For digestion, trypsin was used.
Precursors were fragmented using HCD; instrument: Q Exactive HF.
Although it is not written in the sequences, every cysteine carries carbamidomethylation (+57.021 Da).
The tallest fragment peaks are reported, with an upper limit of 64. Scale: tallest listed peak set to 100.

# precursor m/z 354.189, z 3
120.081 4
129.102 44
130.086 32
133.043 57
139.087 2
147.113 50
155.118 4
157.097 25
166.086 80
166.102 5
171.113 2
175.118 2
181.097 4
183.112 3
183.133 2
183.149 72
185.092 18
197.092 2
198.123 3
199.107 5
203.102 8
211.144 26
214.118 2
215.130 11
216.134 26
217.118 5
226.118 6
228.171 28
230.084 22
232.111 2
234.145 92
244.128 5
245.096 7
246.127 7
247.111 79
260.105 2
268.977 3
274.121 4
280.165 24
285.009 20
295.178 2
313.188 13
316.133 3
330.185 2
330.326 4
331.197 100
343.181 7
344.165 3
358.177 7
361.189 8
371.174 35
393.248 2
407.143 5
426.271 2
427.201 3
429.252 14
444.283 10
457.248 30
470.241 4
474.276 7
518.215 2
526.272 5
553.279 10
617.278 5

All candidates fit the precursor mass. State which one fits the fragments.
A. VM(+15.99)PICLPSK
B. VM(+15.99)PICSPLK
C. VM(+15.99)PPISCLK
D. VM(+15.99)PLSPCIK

A, i.e. VM(+15.99)PICLPSK. How many b and y ions match? 9 for A, 6 for B, 3 for C and 4 for D.

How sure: very high, 99%
Labelled peaks: 331.197 [y3]; 234.145 [y2]; 247.111 [b2]; 183.149 [int PI-CO]; 133.043 [immonium C(cam)]; 147.113 [y1]; 129.102 [y1-H2O]; 371.174 [int PIC]; 130.086 [y1-NH3]; 457.248 [b4]; 211.144 [int PI]; 216.134 [y2-H2O]; 157.097 [y3-H2O 2+]; 280.165 [b3-CH4SO]; 185.092 [int PS]; 429.252 [a4]; 313.188 [y3-H2O]; 444.283 [y4]; 553.279 [b5-CH4SO]; 246.127 [int IC-CO]; 358.177 [int M(+15.99)PI]; 245.096 [int M(+15.99)P]; 166.102 [y3 2+]; 617.278 [b5]; 217.118 [y2-NH3]; 274.121 [int IC]; 183.112 [b2-CH4SO]; 344.165 [b3]; 393.248 [b4-CH4SO]; 426.271 [y4-H2O]